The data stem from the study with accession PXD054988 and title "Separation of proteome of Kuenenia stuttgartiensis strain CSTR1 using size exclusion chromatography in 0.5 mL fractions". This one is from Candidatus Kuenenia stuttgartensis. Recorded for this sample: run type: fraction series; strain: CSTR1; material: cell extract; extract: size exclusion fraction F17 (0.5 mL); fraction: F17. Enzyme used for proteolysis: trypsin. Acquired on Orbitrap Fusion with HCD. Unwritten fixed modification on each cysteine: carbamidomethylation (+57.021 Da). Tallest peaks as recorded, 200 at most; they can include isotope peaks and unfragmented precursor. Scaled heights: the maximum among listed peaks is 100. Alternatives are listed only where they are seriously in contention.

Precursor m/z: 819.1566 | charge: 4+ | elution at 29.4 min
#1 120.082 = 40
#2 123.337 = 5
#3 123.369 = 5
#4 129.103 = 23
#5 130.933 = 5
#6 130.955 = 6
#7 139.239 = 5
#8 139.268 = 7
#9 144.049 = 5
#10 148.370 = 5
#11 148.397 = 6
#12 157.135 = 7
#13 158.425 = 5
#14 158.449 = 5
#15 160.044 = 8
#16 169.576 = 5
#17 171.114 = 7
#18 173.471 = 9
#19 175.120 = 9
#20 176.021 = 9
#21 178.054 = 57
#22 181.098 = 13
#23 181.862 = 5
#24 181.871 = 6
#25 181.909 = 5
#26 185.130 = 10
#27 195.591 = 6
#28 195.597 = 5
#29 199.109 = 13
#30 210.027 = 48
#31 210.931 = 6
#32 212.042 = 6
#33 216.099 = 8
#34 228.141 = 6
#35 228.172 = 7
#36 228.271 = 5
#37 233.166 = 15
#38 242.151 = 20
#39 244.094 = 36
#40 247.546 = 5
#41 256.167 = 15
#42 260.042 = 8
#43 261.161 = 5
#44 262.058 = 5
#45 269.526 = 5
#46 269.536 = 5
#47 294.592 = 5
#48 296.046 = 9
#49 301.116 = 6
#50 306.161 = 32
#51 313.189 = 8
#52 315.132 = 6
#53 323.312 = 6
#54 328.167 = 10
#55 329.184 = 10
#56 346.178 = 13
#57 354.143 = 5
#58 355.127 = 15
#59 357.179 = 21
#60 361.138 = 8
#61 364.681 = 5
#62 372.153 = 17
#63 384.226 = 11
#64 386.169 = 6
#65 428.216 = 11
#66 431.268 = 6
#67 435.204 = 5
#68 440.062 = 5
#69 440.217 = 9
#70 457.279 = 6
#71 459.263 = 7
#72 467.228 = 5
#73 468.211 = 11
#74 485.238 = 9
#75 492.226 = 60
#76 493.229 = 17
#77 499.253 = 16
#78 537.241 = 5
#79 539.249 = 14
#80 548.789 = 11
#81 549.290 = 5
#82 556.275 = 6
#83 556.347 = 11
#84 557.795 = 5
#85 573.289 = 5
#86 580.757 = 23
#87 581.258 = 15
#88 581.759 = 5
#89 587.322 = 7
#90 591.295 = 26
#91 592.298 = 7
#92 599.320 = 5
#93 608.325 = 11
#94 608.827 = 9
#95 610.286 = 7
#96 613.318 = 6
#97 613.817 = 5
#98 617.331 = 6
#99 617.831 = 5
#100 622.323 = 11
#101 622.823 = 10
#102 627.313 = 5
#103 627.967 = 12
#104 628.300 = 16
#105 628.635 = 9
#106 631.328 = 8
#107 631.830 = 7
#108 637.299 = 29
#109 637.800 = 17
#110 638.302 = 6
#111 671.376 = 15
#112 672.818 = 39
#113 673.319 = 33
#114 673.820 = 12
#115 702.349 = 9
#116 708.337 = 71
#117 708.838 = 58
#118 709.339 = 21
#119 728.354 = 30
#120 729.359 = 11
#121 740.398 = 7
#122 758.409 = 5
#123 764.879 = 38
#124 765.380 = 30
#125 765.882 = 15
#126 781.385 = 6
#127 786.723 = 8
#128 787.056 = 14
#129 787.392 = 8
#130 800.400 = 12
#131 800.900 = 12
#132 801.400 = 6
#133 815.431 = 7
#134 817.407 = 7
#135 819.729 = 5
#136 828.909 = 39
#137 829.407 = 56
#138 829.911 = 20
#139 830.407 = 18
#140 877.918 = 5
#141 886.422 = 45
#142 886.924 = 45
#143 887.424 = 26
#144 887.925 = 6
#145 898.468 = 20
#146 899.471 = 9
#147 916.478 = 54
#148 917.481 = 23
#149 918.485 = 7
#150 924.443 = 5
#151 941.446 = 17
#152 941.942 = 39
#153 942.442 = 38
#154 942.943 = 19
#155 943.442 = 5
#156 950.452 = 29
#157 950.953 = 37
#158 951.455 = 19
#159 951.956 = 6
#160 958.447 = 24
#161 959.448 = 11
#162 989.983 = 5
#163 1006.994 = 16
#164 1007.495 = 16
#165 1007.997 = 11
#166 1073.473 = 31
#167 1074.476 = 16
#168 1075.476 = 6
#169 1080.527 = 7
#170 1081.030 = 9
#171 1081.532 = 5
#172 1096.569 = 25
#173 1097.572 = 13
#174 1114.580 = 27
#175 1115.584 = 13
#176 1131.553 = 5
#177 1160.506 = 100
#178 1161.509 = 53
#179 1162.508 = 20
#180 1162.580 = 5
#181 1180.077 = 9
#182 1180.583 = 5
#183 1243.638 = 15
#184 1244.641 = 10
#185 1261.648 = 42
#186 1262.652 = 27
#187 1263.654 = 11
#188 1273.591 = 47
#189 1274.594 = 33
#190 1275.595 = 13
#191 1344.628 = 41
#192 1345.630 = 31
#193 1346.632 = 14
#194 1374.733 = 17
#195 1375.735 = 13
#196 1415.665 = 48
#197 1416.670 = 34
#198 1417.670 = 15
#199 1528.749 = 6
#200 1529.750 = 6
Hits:
1) VKTNIDSGTPTFIQDGAIAALSDETHVGEMR - 99%
PTMs: none
Theoretical neutral mass: 3272.5983 Da
Precursor mass error: -0.3 ppm
Matched intensity: 81%
Cleavages seen: 26 of 30
Source protein: LL-diaminopimelate aminotransferase (dapC, Q1Q3U7)
Organism: Kuenenia stuttgartiensis
Observed mass: 3272.597 Da
Marked peaks:
mz,ion
120.08,imm(F)
157.14,int AI-28
171.11,int TP-28
175.12,y1
181.10,int TP-18
185.13,int AI
199.11,int TP
216.10,int TN
228.17,b2
233.17,int FI-28
242.15,int IQ
244.09,int QD
256.17,int AIA
261.16,int FI
301.12,int QDG
306.16,y2
313.19,int GAIA
328.17,int PTF-18
329.18,int TNI
346.18,int PTF
357.18,int IQD
361.14,int DSGT
364.68,y6^2+
372.15,int QDGA
435.20,y3
457.28,int KTNI
459.26,int PTFI
467.23,int ETHV
492.23,y4
493.23,y4 isotope
537.24,y9^2+
548.79,b11-18^2+
549.29,b11-18^2+ isotope
556.35,b5
557.80,b11^2+
573.29,y5-18
580.76,y10^2+
581.26,y10^2+ isotope
581.76,y10^2+ 2nd isotope
587.32,int PTFIQ
591.30,y5
592.30,y5 isotope
622.32,b12-18^2+
622.82,b12-18^2+ isotope
628.30,y11-18^2+
631.33,b12^2+
631.83,b12^2+ isotope
637.30,y11^2+
637.80,y11^2+ isotope
638.30,y11^2+ 2nd isotope
671.38,b6
672.82,y12^2+
673.32,y12^2+ isotope
673.82,y12^2+ 2nd isotope
702.35,int PTFIQD
708.34,y13^2+
708.84,y13^2+ isotope
709.34,y13^2+ 2nd isotope
728.35,y6
729.36,y6 isotope
740.40,b7-18
758.41,b7
764.88,y14^2+
765.38,y14^2+ isotope
765.88,y14^2+ 2nd isotope
786.72,y22^3+
787.06,y22^3+ isotope
787.39,y22^3+ 2nd isotope
800.40,y15^2+
800.90,y15^2+ isotope
801.40,y15^2+ 2nd isotope
815.43,b8
828.91,y16^2+
829.41,y7
830.41,y7 isotope
877.92,y17-17^2+
886.42,y17^2+
886.92,y17^2+ isotope
887.42,y17^2+ 2nd isotope
887.93,y17^2+ 3rd isotope
898.47,b9-18
899.47,b9-18 isotope
916.48,b9
917.48,b9 isotope
918.49,b9 2nd isotope
941.45,y18-18^2+
941.94,y18-17^2+
942.44,y18-17^2+ isotope
942.94,y18-17^2+ 2nd isotope
943.44,y18-17^2+ 3rd isotope
950.45,y18^2+
950.95,y18^2+ isotope
951.46,y18^2+ 2nd isotope
951.96,y18^2+ 3rd isotope
958.45,y8
959.45,y8 isotope
1006.99,y19^2+
1007.50,y19^2+ isotope
1008.00,y19^2+ 2nd isotope
1073.47,y9
1074.48,y9 isotope
1075.48,y9 2nd isotope
1080.53,y20^2+
1081.03,y20^2+ isotope
1081.53,y20^2+ 2nd isotope
1096.57,b11-18
1097.57,b11-18 isotope
1114.58,b11
1115.58,b11 isotope
1160.51,y10
1161.51,y10 isotope
1162.51,y10 2nd isotope
1243.64,b12-18
1244.64,b12-18 isotope
1261.65,b12
1262.65,b12 isotope
1263.65,b12 2nd isotope
1273.59,y11
1274.59,y11 isotope
1275.60,y11 2nd isotope
1344.63,y12
1345.63,y12 isotope
1346.63,y12 2nd isotope
1374.73,b13
1375.74,b13 isotope
1415.67,y13
1416.67,y13 isotope
1417.67,y13 2nd isotope
1528.75,y14
1529.75,y14 isotope